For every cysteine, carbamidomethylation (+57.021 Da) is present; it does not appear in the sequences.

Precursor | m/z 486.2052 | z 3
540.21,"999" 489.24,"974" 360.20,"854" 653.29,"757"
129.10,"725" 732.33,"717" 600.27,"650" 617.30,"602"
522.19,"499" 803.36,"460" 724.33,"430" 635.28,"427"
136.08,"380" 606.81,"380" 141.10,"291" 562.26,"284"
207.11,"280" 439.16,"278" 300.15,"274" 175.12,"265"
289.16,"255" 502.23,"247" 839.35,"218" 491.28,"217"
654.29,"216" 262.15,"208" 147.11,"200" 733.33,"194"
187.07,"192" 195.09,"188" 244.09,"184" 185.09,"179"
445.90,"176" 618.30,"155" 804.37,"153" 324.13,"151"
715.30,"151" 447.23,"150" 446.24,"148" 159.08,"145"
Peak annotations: 147.11 = y1, 262.15 = y2, 489.24 = y4, 653.29 = b5, 724.33 = b6, 839.35 = b7, 129.10 = y1-H2O, 635.28 = b5-H2O, 606.81 = b11-H3PO4++, 244.09 = y2-H2O or b4++, 654.29 = b5 13C
Candidate: DNQKS(+79.97)ADEINN(+0.98)K
Estimated confidence: highly likely, 95%
Other contenders: none
PTMs: phosphorylation on S5 and deamidation on N11; Formula: C54H90N17O28P; Monoisotopic mass: 1455.5879 Da; Mass error: +4.0 ppm; Explained intensity: 33%; Measured neutral mass: 1455.594 Da

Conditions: Organism(s): Plasmodium berghei anka. Sample conditions: strain: ANKA; extract: anti-HA co-immunoprecipitation. MS2 resolution: low (0.5 m/z tolerance).